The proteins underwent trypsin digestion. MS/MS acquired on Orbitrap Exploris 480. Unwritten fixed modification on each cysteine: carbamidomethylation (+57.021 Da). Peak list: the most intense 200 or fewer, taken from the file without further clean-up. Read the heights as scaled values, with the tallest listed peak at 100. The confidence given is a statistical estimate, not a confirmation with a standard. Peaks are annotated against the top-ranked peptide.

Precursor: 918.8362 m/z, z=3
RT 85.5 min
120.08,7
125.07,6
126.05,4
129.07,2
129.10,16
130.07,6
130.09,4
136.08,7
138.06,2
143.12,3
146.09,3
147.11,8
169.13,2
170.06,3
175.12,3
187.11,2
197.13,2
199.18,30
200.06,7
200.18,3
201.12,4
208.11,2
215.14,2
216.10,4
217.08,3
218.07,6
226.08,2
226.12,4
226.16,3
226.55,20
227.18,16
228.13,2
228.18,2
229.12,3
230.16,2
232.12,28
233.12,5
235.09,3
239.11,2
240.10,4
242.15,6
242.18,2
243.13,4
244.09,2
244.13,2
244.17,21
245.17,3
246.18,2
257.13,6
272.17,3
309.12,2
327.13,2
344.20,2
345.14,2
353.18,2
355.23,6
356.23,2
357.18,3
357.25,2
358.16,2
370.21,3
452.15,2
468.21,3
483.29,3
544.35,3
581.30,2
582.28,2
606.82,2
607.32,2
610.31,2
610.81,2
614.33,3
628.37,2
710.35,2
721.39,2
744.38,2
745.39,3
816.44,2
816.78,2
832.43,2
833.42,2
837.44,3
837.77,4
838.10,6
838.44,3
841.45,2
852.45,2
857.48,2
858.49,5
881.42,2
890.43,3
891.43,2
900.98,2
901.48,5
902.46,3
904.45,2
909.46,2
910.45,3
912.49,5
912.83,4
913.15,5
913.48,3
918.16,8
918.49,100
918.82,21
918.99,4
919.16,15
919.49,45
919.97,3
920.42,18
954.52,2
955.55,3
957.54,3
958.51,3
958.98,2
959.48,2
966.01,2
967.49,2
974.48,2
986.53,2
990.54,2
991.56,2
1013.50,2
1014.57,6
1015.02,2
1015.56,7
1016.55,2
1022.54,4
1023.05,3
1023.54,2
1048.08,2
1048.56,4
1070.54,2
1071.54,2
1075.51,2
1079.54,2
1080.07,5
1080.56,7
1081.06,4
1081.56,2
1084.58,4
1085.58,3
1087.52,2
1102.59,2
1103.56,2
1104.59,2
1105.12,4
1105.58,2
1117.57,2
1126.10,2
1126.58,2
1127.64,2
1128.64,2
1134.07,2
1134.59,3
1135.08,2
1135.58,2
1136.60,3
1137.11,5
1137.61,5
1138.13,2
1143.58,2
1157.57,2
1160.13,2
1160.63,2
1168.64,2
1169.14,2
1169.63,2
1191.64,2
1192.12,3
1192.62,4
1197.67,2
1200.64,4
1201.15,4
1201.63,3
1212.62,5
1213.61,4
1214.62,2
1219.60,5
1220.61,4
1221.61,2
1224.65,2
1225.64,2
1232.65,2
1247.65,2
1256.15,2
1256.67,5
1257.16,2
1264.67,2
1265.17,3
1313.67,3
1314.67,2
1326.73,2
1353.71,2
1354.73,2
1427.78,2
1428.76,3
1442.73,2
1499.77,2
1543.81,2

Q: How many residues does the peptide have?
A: A total of 23 residues.

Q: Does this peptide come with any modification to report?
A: Yes, modified as follows: oxidation on M10.

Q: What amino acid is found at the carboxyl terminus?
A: That is lysine (K).

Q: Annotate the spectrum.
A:
| m/z | ion |
|---|---|
| 147.11 | y1 +K |
| 244.17 | y2 +P |
| 357.25 | y3 +I |
| 955.55 | y8 |
| 1084.58 | y9 +E |
| 1197.67 | y10 +L |
| 1326.73 | y11 +E |
| 1427.78 | y12 +T |
| 901.48 | y15 2+ +VM[+15.9949]K |
| 966.01 | y16 2+ +E |
| 1022.54 | y17 2+ +L |
| 1080.07 | y18 2+ +D |
| 1136.60 | y19 2+ +L |
| 1200.64 | y20 2+ +Q |
| 1264.67 | y21 2+ +Q |
| 227.18 | b2 +LL |
| 355.23 | b3 +Q |
| 483.29 | b4 +Q |
| 1428.76 | b12 |
| 1256.15 | b21 2+ |
| 129.10 | y1-H2O |
| 130.09 | y1-NH3 |
| 226.16 | y2-H2O |
| 1071.54 | y18-NH3 2+ |
| 1168.64 | y20-CH4SO 2+ |
| 1191.64 | y20-H2O 2+ |
| 1192.12 | y20-NH3 2+ |
| 1013.50 | b17-NH3 2+ |
| 1126.58 | b19-H2O 2+ |
| 1247.65 | b21-NH3 2+ |
| 199.18 | a2 |
| 356.23 | int LNK |
| 357.18 | int QLD |
| 358.16 | int DLE |
| 370.21 | int LQQ |
| 200.18 | a2 iso1 |
| 228.18 | b2 iso1 |
| 245.17 | y2 iso1 |
| 1023.05 | y17 2+ iso1 |
| 1085.58 | y9 iso1 |
| 1137.11 | y19 2+ iso1 |
| 1137.61 | y19 2+ iso2 |
| 1169.14 | y20-CH4SO 2+ iso1 |
| 1192.62 | y20-NH3 2+ iso1 |
| 1201.15 | y20 2+ iso1 |
| 1265.17 | y21 2+ iso1 |

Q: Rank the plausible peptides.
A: LLQQLDLEVM[+15.9949]KTELENELNKIPK
Probability correct: 99%
Alternatives: none found

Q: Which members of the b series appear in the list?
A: b2, b3, b4, b12 and b21.

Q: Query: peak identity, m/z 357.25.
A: The peak at m/z 357.25 comes from y3, that is, the last 3 residues (IPK), charge 1+.

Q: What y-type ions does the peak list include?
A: y1, y2, y3, y8, y9, y10, y11, y12, y15, y16, y17, y18, y19, y20 and y21.

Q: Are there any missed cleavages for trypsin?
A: It contains 2, located after K11 and K20.